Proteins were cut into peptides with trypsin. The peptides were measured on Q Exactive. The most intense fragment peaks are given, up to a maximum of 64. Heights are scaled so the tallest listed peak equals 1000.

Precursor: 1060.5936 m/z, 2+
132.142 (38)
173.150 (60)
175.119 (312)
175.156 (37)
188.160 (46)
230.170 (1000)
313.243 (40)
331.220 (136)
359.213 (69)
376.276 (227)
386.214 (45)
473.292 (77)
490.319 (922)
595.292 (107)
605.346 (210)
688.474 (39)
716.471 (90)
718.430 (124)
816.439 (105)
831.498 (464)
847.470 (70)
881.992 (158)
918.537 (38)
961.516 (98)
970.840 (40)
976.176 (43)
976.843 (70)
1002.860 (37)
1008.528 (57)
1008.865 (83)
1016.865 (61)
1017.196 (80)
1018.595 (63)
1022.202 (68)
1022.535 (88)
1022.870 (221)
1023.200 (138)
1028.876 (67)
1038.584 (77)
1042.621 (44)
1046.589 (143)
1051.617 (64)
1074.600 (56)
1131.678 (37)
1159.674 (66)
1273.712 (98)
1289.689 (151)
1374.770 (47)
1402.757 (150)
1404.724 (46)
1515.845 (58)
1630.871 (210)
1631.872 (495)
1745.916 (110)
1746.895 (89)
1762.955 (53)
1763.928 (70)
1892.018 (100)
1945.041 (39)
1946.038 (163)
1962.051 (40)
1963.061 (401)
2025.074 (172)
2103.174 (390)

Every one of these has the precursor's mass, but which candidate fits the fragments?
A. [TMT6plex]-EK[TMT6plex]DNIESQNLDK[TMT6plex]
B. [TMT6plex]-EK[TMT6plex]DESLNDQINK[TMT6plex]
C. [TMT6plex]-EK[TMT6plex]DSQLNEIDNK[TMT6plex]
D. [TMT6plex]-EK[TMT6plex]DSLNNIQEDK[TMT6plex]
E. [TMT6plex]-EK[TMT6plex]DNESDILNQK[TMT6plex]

Pick C, [TMT6plex]-EK[TMT6plex]DSQLNEIDNK[TMT6plex]. The b and y ions that match come to 8 for A, 8 for B, 19 for C, 7 for D and 8 for E.

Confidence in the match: confident, 99%
Marked peaks: [(230.170, "intact tag"), (331.220, "a1"), (359.213, "b1"), (376.276, "y1"), (473.292, "y2-NH3"), (490.319, "y2"), (605.346, "y3"), (688.474, "a2"), (716.471, "b2"), (718.430, "y4"), (831.498, "b3"), (847.470, "y5"), (918.537, "b4"), (961.516, "y6"), (1018.595, "a5"), (1046.589, "b5"), (1074.600, "y7"), (1131.678, "a6"), (1159.674, "b6"), (1273.712, "b7"), (1289.689, "y9"), (1374.770, "a8"), (1402.757, "b8"), (1404.724, "y10"), (1515.845, "b9"), (1630.871, "b10")]